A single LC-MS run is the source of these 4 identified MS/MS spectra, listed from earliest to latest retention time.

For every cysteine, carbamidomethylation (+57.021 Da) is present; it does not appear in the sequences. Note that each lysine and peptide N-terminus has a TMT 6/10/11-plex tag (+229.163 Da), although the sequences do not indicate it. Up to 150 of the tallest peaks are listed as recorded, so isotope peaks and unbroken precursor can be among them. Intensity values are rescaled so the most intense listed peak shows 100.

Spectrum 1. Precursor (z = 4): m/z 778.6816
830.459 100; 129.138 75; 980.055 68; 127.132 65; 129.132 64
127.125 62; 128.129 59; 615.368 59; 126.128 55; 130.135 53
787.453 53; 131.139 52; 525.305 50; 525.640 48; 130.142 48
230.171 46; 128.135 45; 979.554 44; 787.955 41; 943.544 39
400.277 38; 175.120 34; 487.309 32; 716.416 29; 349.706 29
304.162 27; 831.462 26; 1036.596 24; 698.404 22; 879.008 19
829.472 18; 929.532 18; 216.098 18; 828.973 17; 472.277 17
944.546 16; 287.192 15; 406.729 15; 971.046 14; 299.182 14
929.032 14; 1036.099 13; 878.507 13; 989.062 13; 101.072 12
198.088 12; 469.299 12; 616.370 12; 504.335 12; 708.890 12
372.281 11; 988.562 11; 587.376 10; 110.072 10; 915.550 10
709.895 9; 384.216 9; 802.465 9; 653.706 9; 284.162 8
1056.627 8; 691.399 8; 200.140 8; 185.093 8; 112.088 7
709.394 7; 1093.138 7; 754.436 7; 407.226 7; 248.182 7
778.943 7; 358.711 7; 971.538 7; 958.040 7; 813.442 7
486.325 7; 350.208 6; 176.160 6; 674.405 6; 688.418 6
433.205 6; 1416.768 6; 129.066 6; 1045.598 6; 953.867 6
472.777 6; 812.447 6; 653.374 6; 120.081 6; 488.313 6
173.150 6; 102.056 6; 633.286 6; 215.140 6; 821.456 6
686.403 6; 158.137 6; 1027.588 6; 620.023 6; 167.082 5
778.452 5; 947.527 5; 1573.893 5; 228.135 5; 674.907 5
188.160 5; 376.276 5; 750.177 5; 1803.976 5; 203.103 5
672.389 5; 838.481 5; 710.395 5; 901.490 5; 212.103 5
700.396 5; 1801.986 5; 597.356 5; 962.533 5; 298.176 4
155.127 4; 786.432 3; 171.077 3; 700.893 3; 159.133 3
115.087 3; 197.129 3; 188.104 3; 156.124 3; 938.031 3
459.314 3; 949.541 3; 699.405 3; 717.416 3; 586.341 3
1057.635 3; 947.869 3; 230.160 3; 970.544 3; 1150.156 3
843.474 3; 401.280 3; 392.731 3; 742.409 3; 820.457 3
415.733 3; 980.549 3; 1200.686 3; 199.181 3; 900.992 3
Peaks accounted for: 101.072 (imm. Q); 102.056 (imm. E); 112.088 (imm. R-17); 126.128 (reporter); 127.125 (reporter); 127.132 (reporter); 128.129 (reporter); 128.135 (reporter); 129.132 (reporter); 129.138 (reporter); 130.135 (reporter); 130.142 (reporter); 131.139 (reporter); 175.120 (y1); 185.093 (TT-18 internal); 188.104 (SQ-28 internal); 197.129 (IT-18 internal); 198.088 (SQ-18 internal); 200.140 (NL-28 internal); 203.103 (TT internal); 215.140 (IT internal); 216.098 (SQ internal); 228.135 (NL internal); 230.171 (tag ion); 287.192 (b1); 304.162 (y2); 372.281 (a2); 400.277 (b2); 401.280 (b2 isotope); 433.205 (y3); 459.314 (a3); 469.299 (b3-18); 487.309 (b3); 488.313 (b3 isotope); 525.305 (y9(3+)); 525.640 (y9(3+) isotope); 587.376 (a4); 597.356 (b4-18); 615.368 (b4); 616.370 (b4 isotope); 633.286 (y5); 674.405 (y7(2+)); 674.907 (y7(2+) isotope); 688.418 (a5); 698.404 (b5-18); 699.405 (b5-18 isotope); 716.416 (b5); 717.416 (b5 isotope); 787.453 (y9(2+)); 787.955 (y9(2+) isotope); 802.465 (a6); 812.447 (b6-18); 828.973 (y10-98(2+)); 829.472 (y10-98(2+) isotope); 830.459 (b6); 831.462 (b6 isotope); 878.507 (y11-98(2+)); 879.008 (y11-98(2+) isotope); 915.550 (a7); 929.032 (y12-98(2+)); 929.532 (y12-98(2+) isotope); 943.544 (b7); 944.546 (b7 isotope); 979.554 (y13-98(2+)); 980.055 (y13-98(2+) isotope); 980.549 (y13-98(2+) 2nd isotope); 1036.099 (y14-98(2+)); 1036.596 (y14-98(2+) isotope); 1056.627 (b8); 1057.635 (b8 isotope); 1573.893 (y9)
Potential peptides:
1. GISQTNLITTVT(+79.97)PEKKAEEER (99%)
Mods: phosphorylation on T12

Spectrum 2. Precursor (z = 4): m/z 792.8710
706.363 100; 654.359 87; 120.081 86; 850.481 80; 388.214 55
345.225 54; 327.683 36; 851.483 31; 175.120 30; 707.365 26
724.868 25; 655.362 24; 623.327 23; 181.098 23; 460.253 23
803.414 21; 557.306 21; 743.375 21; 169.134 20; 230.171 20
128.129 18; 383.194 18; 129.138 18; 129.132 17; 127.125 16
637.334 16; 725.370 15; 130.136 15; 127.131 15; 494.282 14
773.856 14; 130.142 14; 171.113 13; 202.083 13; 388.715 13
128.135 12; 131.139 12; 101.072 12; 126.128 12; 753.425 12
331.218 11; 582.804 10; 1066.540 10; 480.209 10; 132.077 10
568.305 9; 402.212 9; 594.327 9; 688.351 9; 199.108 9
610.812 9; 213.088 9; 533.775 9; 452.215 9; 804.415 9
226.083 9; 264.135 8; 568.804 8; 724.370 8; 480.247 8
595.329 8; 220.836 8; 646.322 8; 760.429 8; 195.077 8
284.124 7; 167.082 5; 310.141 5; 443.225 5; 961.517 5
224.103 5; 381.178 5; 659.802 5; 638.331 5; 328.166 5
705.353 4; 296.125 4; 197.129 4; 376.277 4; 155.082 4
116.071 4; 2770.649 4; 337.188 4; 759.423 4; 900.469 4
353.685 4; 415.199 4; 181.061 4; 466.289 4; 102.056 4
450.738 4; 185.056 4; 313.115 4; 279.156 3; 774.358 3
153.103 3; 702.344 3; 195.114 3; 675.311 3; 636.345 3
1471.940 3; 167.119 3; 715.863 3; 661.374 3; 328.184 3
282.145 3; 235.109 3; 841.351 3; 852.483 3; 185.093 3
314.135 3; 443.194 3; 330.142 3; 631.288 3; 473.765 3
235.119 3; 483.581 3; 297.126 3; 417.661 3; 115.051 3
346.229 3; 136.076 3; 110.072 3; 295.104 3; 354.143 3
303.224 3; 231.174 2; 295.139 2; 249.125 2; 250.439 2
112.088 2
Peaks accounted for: 101.072 (imm. Q); 102.056 (imm. E); 112.088 (imm. R-17); 120.081 (imm. F); 126.128 (reporter); 127.125 (reporter); 127.131 (reporter); 128.129 (reporter); 128.135 (reporter); 129.132 (reporter); 129.138 (reporter); 130.136 (reporter); 130.142 (reporter); 131.139 (reporter); 136.076 (imm. Y); 155.082 (PG internal); 167.119 (PP-28 internal); 169.134 (PV-28 internal); 171.113 (GL internal); 175.120 (y1); 181.098 (PT-18 internal); 185.093 (DP-28 internal); 195.114 (PP internal); 197.129 (PV internal); 199.108 (PT internal); 202.083 (SN internal); 213.088 (DP internal); 230.171 (tag ion); 231.174 (tag ion isotope); 235.109 (FS internal); 249.125 (TF internal); 279.156 (y5(2+)); 284.124 (PDA internal); 296.125 (DPT-18 internal); 303.224 (a1); 310.141 (PPD internal); 314.135 (DPT internal); 327.683 (y6(2+)); 328.184 (y6(2+) isotope); 330.142 (SNQ internal); 331.218 (b1); 345.225 (y3); 346.229 (y3 isotope); 381.178 (PPDA internal); 383.194 (PGLD internal); 443.225 (y4-17); 460.253 (y4); 466.289 (a2); 480.247 (PGLDP internal); 494.282 (b2); 557.306 (y5); 623.327 (b3); 636.345 (y6-18); 637.334 (y6-17); 654.359 (y6); 655.362 (y6 isotope); 675.311 (PTFSNQ internal); 706.363 (b4-98); 707.365 (b4-98 isotope); 753.425 (y7); 803.414 (b5-98); 804.415 (b5-98 isotope); 850.481 (y8); 851.483 (y8 isotope); 852.483 (y8 2nd isotope); 900.469 (b6-98); 961.517 (y9-17)
Potential peptides:
1. TYET(+79.97)PPPS(+79.97)PGLDPTFSNQPVPPDAVR (99%)
Mods: phosphorylation on T4 and phosphorylation on S8

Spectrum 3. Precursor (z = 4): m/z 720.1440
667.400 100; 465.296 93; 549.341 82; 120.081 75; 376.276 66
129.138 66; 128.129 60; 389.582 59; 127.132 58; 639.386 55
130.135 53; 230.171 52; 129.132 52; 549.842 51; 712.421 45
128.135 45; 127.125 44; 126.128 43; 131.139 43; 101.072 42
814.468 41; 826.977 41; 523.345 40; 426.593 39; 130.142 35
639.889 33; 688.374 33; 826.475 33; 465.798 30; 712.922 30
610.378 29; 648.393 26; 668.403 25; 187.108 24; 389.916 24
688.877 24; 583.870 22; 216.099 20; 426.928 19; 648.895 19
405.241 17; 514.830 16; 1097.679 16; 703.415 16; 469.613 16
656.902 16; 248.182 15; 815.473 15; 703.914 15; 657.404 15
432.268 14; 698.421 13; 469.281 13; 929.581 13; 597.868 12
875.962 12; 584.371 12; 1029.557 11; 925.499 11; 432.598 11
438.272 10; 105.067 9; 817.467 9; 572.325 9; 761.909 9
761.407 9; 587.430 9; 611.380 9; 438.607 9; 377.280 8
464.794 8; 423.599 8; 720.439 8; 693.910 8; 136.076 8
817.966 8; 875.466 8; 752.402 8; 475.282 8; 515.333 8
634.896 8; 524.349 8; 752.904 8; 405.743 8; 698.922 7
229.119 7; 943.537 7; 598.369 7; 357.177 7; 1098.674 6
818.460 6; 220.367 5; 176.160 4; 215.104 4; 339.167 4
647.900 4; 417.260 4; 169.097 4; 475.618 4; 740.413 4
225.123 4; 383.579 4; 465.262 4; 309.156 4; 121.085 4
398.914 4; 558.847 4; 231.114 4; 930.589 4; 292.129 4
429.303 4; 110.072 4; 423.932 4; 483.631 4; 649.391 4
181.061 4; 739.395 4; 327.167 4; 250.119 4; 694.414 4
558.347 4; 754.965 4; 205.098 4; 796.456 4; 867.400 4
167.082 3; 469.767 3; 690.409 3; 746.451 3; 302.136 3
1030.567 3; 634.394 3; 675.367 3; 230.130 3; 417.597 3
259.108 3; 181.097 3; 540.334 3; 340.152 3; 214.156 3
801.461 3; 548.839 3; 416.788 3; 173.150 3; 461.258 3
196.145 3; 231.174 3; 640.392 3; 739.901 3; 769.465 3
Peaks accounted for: 101.072 (imm. Q); 120.081 (imm. F); 121.085 (imm. F isotope); 126.128 (reporter); 127.125 (reporter); 127.132 (reporter); 128.129 (reporter); 128.135 (reporter); 129.132 (reporter); 129.138 (reporter); 130.135 (reporter); 130.142 (reporter); 131.139 (reporter); 169.097 (VS-18 internal); 187.108 (VS internal); 205.098 (FG internal); 215.104 (DV internal); 216.099 (SQ internal); 229.119 (ID internal); 230.171 (tag ion); 231.174 (tag ion isotope); 292.129 (FGS internal); 302.136 (DVS internal); 309.156 (PTQ-18 internal); 327.167 (PTQ internal); 357.177 (QID internal); 376.276 (y1); 377.280 (y1 isotope); 465.296 (b5(2+)); 465.798 (b5(2+) isotope); 514.830 (b6(2+)); 515.333 (b6(2+) isotope); 523.345 (y2); 524.349 (y2 isotope); 549.341 (b7-98(2+)); 549.842 (b7-98(2+) isotope); 587.430 (b1); 597.868 (b8-98(2+)); 598.369 (b8-98(2+) isotope); 610.378 (y3); 611.380 (y3 isotope); 648.393 (b9-98(2+)); 648.895 (b9-98(2+) isotope); 649.391 (y4-18); 667.400 (y4); 668.403 (y4 isotope); 688.374 (b9-18(2+)); 688.877 (b9-18(2+) isotope); 712.421 (b10-98(2+)); 712.922 (b10-98(2+) isotope); 752.402 (b10-18(2+)); 752.904 (b10-18(2+) isotope); 761.407 (b10(2+)); 761.909 (b10(2+) isotope); 796.456 (y5-18); 814.468 (y5); 815.473 (y5 isotope); 826.475 (b12-98(2+)); 826.977 (b12-98(2+) isotope); 875.466 (b12(2+)); 875.962 (b12(2+) isotope); 925.499 (y6-17); 929.581 (b5); 930.589 (b5 isotope); 1029.557 (y7); 1030.567 (y7 isotope); 1097.679 (b7-98); 1098.674 (b7-98 isotope)
Potential peptides:
1. KLGGDVS(+79.97)PTQIDVSQFGSFK (99%)
Mods: phosphorylation on S7

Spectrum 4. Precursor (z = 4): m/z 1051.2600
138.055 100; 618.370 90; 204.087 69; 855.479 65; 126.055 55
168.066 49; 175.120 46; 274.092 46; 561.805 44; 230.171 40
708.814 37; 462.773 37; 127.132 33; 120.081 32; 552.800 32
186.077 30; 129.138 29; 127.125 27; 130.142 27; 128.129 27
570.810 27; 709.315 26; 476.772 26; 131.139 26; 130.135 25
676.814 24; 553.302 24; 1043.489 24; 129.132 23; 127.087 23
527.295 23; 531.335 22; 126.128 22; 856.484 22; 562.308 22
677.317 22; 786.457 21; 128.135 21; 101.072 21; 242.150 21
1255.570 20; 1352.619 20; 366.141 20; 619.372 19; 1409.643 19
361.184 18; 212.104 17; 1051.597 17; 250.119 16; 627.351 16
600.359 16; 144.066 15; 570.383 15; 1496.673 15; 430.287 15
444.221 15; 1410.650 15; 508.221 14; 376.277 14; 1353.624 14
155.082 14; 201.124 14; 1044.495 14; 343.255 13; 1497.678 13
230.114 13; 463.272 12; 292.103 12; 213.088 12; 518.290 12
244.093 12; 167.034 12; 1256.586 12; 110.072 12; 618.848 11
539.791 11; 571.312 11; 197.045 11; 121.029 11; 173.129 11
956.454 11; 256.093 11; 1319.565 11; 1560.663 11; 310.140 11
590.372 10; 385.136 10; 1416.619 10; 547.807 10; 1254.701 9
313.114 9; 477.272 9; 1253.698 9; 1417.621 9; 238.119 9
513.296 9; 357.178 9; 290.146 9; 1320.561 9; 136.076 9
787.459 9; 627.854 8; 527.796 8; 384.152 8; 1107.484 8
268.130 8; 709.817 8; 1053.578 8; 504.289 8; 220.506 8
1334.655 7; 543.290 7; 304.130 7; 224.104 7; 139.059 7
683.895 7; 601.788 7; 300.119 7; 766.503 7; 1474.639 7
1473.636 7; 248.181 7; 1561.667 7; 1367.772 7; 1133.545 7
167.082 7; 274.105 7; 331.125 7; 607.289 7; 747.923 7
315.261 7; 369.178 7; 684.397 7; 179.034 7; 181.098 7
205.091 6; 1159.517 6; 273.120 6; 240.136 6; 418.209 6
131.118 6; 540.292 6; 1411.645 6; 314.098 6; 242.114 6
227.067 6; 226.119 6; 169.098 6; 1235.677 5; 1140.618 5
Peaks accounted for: 101.072 (imm. Q); 120.081 (imm. F); 126.128 (reporter); 127.125 (reporter); 127.132 (reporter); 128.129 (reporter); 128.135 (reporter); 129.132 (reporter); 129.138 (reporter); 130.135 (reporter); 130.142 (reporter); 131.139 (reporter); 175.120 (y1); 181.098 (y3(2+)); 224.104 (SGP-18 internal); 230.171 (tag ion); 242.114 (SGP internal); 256.093 (DSA-18 internal); 273.120 (y2-17); 274.105 (DSA internal); 290.146 (y2); 300.119 (PDS internal); 310.140 (PPD internal); 313.114 (QDS-18 internal); 315.261 (a1); 331.125 (QDS internal); 343.255 (b1); 357.178 (LQD internal); 361.184 (y3); 430.287 (b2); 444.221 (y4-64); 508.221 (y4); 531.335 (b3); 543.290 (y5-64); 590.372 (a4); 600.359 (b4-18); 607.289 (y5); 618.370 (b4); 619.372 (b4 isotope); 676.814 (y13-64(2+)); 677.317 (y13-64(2+) isotope); 708.814 (y13(2+)); 709.315 (y13(2+) isotope); 709.817 (y13(2+) 2nd isotope); 786.457 (b6); 787.459 (b6 isotope); 855.479 (b7-98); 856.484 (b7-98 isotope); 956.454 (y9-64); 1043.489 (y10-64); 1044.495 (y10-64 isotope); 1053.578 (b9-98); 1107.484 (y10); 1133.545 (b9-18); 1140.618 (b10-98); 1253.698 (b11-98); 1254.701 (b11-98 isotope); 1255.570 (y12-64); 1319.565 (y12); 1320.561 (y12 isotope); 1352.619 (y13-64); 1353.624 (y13-64 isotope); 1409.643 (y14-64); 1410.650 (y14-64 isotope); 1411.645 (y14-64 2nd isotope); 1416.619 (y13); 1417.621 (y13 isotope); 1473.636 (y14); 1474.639 (y14 isotope); 1496.673 (y15-64); 1497.678 (y15-64 isotope); 1560.663 (y15); 1561.667 (y15 isotope)
Potential peptides:
1. LSTSPAS(+79.97)PTSLLQDSAIQTSFSLSGPPDSGNNQVM(+15.99)ADR (90%)
Mods: phosphorylation on S7 and oxidation on M35
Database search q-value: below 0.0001

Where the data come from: The sample comes from Mus musculus. The sample: method: TMT labelled, phosphopeptide enrichment, LC-MS/MS. The proteins underwent trypsin digestion. Fragmented by HCD.